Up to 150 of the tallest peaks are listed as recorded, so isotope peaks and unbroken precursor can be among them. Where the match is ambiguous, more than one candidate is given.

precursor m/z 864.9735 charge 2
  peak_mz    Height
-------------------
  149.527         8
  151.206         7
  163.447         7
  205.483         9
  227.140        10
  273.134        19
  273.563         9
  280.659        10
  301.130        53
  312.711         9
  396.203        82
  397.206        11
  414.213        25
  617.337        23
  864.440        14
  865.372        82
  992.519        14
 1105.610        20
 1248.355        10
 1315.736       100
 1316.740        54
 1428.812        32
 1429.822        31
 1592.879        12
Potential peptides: {"HYLPILFIDQLSNR": "90%"}
Molecular formula: C81H125N21O21
Calculated monoisotopic mass: 1727.9359 Da
Error: -2.0 ppm
Matched intensity: 71%
Cleavages seen: 5 of 13
Source protein: Lipid scramblase CLPTM1L (CLPTM1L, Q96KA5)
Protein's organism: Homo sapiens
Specificity: one end was not made by the enzyme
Residues the ladder does not order: H1-Y2, P4-I5, F7-D9, Q10-R14
Ion assignments: 273.134 is a2; 301.130 is b2; 396.203 is b3-H2O; 397.206 is b3-H2O isotope; 414.213 is b3; 617.337 is y5; 992.519 is y8; 1105.610 is y9; 1315.736 is y11; 1316.740 is y11 isotope; 1428.812 is y12; 1429.822 is y12 isotope

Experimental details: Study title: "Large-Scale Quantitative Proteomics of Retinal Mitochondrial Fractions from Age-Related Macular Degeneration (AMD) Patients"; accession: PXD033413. Sample origin: Homo sapiens. Experimental condition: material: retinal pigment epithelium, organelle-enriched fraction; clinical group: early AMD (Minnesota Grading System stage 2). Digest: trypsin. Run on Orbitrap Fusion Lumos.